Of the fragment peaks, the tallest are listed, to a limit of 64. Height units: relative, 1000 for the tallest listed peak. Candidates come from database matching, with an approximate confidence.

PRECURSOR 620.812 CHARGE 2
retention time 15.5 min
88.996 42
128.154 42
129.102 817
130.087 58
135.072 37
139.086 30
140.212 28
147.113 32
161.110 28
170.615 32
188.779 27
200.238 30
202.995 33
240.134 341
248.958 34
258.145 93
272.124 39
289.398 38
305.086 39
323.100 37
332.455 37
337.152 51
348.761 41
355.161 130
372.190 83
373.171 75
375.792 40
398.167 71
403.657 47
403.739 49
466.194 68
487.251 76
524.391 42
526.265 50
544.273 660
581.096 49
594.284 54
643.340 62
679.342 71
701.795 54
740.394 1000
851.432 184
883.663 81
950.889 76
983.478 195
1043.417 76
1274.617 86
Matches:
1. EKDQPVGPNEK (99%)
Modified residues: none
Monoisotopic mass: 1239.6095 Da
Precursor neutral mass: 1239.609 Da
Fragment assignments: [(740.394, "y_7"), (129.102, "y_1-H2O"), (544.273, "y_5"), (240.134, "b_2-H2O"), (983.478, "y_9"), (851.432, "b_8"), (355.161, "b_3-H2O"), (258.145, "b_2"), (372.190, "y_3-H2O"), (487.251, "y_4"), (373.171, "b_3"), (398.167, "internal GPNE"), (679.342, "b_6-H2O"), (643.340, "y_6"), (130.087, "y_1-NH3"), (526.265, "y_5-H2O"), (147.113, "y_1")]

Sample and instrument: The sample was obtained from Schistosoma mansoni. Experimental condition: material: esophageal fragment; time: adult, 45 days after mouse infection. The digest was prepared with trypsin.